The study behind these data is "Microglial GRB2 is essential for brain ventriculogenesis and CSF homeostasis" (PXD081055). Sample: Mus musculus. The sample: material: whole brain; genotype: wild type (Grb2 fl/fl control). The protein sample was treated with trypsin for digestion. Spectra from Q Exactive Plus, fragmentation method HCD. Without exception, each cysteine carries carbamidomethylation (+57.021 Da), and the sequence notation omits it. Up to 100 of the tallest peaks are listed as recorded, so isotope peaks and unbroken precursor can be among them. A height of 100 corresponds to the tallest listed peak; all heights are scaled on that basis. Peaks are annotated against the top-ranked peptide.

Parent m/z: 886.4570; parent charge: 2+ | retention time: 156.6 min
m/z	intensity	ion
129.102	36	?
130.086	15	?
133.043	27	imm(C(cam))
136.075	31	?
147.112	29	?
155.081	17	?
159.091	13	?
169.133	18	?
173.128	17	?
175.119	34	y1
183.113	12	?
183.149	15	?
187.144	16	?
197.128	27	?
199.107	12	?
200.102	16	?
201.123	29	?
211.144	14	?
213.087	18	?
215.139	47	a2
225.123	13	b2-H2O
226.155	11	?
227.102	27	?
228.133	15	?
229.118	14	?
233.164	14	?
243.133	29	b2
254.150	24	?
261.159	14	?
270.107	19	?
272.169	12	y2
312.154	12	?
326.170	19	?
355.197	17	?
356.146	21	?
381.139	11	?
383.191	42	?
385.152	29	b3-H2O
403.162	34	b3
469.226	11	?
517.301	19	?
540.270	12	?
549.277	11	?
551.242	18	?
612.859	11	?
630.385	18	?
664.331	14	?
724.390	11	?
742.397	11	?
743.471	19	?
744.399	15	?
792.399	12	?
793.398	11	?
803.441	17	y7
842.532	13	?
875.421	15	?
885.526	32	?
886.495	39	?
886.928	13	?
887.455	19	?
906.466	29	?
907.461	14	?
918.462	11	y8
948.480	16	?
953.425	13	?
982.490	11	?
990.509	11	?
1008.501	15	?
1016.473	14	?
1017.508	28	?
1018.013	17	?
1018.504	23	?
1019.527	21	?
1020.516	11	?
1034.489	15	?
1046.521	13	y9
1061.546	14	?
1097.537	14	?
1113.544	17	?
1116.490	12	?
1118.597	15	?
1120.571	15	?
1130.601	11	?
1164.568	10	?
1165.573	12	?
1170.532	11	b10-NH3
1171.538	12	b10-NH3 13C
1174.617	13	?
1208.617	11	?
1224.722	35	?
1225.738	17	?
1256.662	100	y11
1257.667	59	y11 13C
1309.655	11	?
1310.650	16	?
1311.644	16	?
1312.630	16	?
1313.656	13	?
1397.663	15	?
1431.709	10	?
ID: ELCLPLQDAFEALPR
Chance of being right: 0.99
Modifications: only the fixed ones | Theoretical neutral mass: 1770.8975 Da | Error: +1.1 ppm | Bonds covered: 8 of 14 | Order taken from the database: E1-L2, P5-L6, A9-L13